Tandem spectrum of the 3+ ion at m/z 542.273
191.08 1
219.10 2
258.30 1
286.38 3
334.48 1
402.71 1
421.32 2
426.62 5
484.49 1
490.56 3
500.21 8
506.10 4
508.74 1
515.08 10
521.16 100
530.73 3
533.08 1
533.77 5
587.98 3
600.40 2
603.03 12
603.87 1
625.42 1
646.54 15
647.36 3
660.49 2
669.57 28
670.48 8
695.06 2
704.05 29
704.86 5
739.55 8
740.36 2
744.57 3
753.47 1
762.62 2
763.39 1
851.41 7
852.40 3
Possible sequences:
1. M[+15.9949]ADSPQKPEFLAFK - confident
PTMs: oxidation on M1
Chemical formula: C74H113N17O22S
Monoisotopic mass: 1623.7967 Da
Bonds covered: 6 of 13
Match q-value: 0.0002
From protein: ATP synthase subunit d, mitochondrial (BEMITA_LOCUS1298, A0A9N9ZY25)
Measured neutral mass: 1623.797 Da
Matched peaks:
191.08 1 (n/a)
219.10 2 (b2)
258.30 1 (n/a)
286.38 3 (n/a)
334.48 1 (n/a)
402.71 1 (n/a)
421.32 2 (n/a)
426.62 5 (n/a)
484.49 1 (n/a)
490.56 3 (y8++)
500.21 8 (b5-H2O)
506.10 4 (n/a)
508.74 1 (n/a)
515.08 10 (n/a)
521.16 100 (n/a)
530.73 3 (n/a)
533.08 1 (n/a)
533.77 5 (n/a)
587.98 3 (n/a)
600.40 2 (n/a)
603.03 12 (y10++)
603.87 1 (n/a)
625.42 1 (n/a)
646.54 15 (y11++)
647.36 3 (n/a)
660.49 2 (n/a)
669.57 28 (n/a)
670.48 8 (n/a)
695.06 2 (y12-H2O++)
704.05 29 (y12++)
704.86 5 (n/a)
739.55 8 (y13++)
740.36 2 (n/a)
744.57 3 (n/a)
753.47 1 (n/a)
762.62 2 (n/a)
763.39 1 (n/a)
851.41 7 (y7)
852.40 3 (y7 iso1)

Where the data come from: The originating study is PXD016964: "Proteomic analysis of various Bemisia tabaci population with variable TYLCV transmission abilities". Organism of origin: Bemisia tabaci. Sample conditions: material: whole adult insects; medium: cotton seedlings. Peptides were generated by digestion with trypsin. The mass spectrometer used for acquisition was LTQ Orbitrap Velos. Fragments were measured at unit resolution, so match them within 0.5 m/z.